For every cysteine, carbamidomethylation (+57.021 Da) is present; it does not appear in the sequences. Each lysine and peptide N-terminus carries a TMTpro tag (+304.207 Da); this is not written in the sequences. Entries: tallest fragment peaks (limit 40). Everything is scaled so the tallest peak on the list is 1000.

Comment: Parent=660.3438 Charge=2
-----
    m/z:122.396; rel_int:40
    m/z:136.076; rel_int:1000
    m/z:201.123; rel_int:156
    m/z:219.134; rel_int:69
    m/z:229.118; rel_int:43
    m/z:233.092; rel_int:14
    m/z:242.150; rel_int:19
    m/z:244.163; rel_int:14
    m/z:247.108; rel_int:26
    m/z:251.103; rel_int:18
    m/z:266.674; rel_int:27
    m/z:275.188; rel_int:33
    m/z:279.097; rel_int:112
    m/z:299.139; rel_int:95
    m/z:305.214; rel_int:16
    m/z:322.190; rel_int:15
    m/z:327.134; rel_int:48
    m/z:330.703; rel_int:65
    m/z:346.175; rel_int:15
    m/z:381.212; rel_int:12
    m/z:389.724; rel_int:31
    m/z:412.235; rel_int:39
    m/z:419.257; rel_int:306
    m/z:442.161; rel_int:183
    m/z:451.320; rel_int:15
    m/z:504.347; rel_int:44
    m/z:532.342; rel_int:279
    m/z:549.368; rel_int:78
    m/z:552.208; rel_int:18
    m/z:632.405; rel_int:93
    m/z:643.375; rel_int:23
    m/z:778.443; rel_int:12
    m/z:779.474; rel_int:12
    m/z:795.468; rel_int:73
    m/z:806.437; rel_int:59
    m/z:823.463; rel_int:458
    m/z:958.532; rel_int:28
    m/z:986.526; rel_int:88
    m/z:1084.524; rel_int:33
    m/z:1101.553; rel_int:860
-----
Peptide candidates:
* NLQYYDIS, probability 0.98
Calculated mass: 1318.6730 Da | Matched intensity: 90% | Bond coverage: 5 of 7 | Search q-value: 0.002 | Specificity: one end was not made by the enzyme | Stretches of unproven order: Q3-Y4, I7-S8
Assigned peaks: 136.076 -> imm. Y; 1101.553 -> b6; 823.463 -> b4; 419.257 -> b1; 532.342 -> b2; 442.161 -> internal YYD; 201.123 -> y2-H2O; 279.097 -> internal YD; 299.139 -> internal YY-CO; 632.405 -> a3; 986.526 -> b5; 795.468 -> a4; 219.134 -> y2; 806.437 -> b4-NH3; 327.134 -> internal YY; 504.347 -> a2; 229.118 -> internal DI; 1084.524 -> b6-NH3; 958.532 -> a5; 643.375 -> b3-NH3; 242.150 -> internal LQ; 251.103 -> internal YD-CO; 305.214 -> tag ion

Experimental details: The specimen is from Mus musculus. The sample: extract: streptavidin-enriched biotinylated proteins; fraction: fraction 3. Protein digestion was performed with trypsin. The experiment used HCD for fragmentation.